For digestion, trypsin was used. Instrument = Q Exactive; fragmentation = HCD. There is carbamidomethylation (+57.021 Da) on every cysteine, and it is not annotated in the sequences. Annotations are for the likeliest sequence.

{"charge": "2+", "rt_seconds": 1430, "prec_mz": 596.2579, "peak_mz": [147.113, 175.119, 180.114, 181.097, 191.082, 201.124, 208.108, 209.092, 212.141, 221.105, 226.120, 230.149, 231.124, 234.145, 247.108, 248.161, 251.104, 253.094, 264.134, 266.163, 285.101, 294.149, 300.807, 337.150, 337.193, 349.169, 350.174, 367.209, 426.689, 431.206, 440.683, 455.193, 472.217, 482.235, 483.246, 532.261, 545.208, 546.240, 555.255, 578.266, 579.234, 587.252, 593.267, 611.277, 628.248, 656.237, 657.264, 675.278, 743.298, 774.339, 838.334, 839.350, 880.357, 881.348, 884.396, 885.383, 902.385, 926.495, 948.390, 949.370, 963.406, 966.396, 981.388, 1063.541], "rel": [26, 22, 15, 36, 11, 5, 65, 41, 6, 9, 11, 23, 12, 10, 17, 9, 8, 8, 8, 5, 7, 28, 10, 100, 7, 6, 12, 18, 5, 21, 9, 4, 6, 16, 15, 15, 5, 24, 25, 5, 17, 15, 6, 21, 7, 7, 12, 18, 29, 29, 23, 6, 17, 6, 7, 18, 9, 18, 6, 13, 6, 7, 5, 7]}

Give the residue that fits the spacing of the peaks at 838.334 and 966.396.
A residue mass of 128.059, that of glutamine (Q), matches the observed gap of 128.062.

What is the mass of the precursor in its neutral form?
1190.501 Da. Working: subtract the proton mass 1.00728 from the m/z, then multiply by 2.

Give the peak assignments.
y1 +K at 147.113 | y2 +M[+15.9949] at 294.149 | y3 +H at 431.206 | y4 +D at 546.240 | y5 +E at 675.278 | y6 +Y at 838.334 | y7 +Q at 966.396 | b2 +QP at 226.120 | y2-CH4SO at 230.149 | y3-CH4SO at 367.209 | y4-CH4SO at 482.235 | y5-CH4SO at 611.277 | y5-H2O at 657.264 | y6-CH4SO at 774.339 | y7-H2O at 948.390 | y7-NH3 at 949.370 | b2-H2O at 208.108 | b2-NH3 at 209.092 | b3-NH3 at 337.150 | b6-H2O at 743.298 | b7-H2O at 880.357 | b7-NH3 at 881.348 | b7-H2O++ at 440.683 | parent-H2O++ at 587.252 | int DH at 253.094 | int HM[+15.9949] at 285.101

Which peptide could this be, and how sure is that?
QPQYEDHM[+15.9949]K
Assignment confidence: 0.99
Close rivals: none

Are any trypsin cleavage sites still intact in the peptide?
No site was missed.

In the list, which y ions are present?
y1, y2, y3, y4, y5, y6 and y7.

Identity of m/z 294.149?
The identity of the m/z 294.149 peak is y2: the last 2 residues (MK), charge 1+.